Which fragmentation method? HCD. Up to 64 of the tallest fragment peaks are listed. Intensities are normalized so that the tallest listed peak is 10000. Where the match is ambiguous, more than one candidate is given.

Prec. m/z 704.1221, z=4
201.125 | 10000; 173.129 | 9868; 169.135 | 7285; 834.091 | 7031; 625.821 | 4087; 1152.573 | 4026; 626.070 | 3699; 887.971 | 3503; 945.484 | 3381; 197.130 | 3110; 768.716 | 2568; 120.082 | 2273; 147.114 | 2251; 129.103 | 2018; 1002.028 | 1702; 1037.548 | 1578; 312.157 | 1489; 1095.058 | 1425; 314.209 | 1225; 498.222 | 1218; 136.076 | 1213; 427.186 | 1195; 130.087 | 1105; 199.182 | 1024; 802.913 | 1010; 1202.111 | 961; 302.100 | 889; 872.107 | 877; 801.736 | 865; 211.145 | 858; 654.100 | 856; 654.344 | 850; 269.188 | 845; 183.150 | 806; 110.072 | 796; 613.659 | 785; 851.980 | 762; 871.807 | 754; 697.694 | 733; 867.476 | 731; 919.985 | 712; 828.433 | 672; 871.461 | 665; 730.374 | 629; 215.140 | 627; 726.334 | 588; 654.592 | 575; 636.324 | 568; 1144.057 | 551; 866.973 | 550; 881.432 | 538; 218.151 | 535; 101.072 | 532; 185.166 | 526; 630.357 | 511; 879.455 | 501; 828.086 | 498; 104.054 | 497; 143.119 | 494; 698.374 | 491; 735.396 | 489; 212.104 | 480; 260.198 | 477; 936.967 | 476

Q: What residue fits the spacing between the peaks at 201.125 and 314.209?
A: gap=113.084; residue=leucine or isoleucine (L/I); residue mass=113.084

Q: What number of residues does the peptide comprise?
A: It has 25 residues.

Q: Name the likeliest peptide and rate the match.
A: SLLPVDDAIN[Deamidated]GLSEEQRQLRQTMAK [99%]

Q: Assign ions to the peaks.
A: 101.072 is immonium Q, 104.054 is immonium M, 129.103 is y1-H2O, 130.087 is y1-NH3, 147.114 is y1, 169.135 is internal PV-CO, 173.129 is a2, 183.150 is internal LP-CO, 197.130 is internal PV, 201.125 is b2, 211.145 is internal LP, 218.151 is y2, 302.100 is internal DDA, 312.157 is internal PVD, 314.209 is b3, 427.186 is internal PVDD, 498.222 is internal PVDDA, 625.821 is y22^4, 626.070 is y22^4 M+1, 630.357 is y10^2, 730.374 is y19^3, 768.716 is y20^3, 801.736 is y21^3, 802.913 is y13^2, 834.091 is y22^3, 879.455 is y15-NH3^2, 887.971 is y15^2, 936.967 is y16-NH3^2, 945.484 is y16^2, 1002.028 is y17^2, 1037.548 is y18^2, 1095.058 is y19^2, 1144.057 is y20-NH3^2, 1152.573 is y20^2, 1202.111 is y21^2